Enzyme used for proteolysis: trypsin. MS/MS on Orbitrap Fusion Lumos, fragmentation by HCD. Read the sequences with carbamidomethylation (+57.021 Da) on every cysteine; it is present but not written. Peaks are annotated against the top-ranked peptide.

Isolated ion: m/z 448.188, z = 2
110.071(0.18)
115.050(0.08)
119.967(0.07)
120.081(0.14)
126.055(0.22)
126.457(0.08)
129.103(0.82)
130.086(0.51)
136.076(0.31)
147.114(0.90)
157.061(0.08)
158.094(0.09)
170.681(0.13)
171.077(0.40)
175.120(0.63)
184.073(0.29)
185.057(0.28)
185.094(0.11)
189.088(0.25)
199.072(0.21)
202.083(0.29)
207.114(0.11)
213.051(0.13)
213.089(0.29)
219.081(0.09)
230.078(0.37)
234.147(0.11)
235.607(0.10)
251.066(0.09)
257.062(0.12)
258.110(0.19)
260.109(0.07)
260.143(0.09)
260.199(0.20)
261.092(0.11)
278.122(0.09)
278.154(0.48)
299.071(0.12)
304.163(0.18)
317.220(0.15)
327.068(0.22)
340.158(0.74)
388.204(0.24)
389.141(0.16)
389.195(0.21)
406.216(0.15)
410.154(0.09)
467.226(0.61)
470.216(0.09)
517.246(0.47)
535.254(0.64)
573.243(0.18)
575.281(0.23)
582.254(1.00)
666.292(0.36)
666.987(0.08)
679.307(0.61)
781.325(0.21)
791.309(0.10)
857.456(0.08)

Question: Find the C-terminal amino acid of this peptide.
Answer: K, lysine.

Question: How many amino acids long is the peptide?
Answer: Residue count: 7.

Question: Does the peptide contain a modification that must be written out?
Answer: No, nothing to report.

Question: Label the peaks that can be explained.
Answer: [(129.103, "y1-H2O"), (130.086, "y1-NH3"), (147.114, "y1"), (202.083, "a2"), (213.051, "b2-NH3"), (230.078, "b2"), (260.143, "y2-H2O"), (278.154, "y2"), (388.204, "y3-H2O"), (406.216, "y3"), (517.246, "y4-H2O"), (535.254, "y4"), (666.292, "y5"), (781.325, "y6")]

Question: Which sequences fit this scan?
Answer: NDMEQMK
How sure: 99%
Could also be: none in contention

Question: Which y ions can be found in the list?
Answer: y1, y2, y3, y4, y5 and y6.

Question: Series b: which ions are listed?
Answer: b2.

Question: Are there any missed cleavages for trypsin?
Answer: Missed cleavages: none.